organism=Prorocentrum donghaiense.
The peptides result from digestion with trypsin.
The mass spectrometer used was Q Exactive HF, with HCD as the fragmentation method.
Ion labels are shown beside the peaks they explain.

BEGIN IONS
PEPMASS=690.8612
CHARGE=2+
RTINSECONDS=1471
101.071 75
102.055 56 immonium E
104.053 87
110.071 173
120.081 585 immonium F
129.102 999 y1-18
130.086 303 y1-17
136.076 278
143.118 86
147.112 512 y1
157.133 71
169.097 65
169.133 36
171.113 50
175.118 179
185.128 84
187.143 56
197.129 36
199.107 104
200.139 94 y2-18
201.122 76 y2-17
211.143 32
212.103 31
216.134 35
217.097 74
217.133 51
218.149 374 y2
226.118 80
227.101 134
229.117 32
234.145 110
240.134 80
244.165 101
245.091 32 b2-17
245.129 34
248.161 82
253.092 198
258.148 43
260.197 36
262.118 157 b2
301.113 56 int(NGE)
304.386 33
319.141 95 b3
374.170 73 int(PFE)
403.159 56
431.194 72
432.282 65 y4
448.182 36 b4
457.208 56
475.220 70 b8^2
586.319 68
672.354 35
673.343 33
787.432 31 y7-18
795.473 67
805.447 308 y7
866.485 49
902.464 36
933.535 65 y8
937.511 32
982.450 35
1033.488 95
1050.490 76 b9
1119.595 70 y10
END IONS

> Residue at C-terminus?
The residue is lysine (K).

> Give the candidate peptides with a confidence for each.
FNGEKPFETIAK 0.99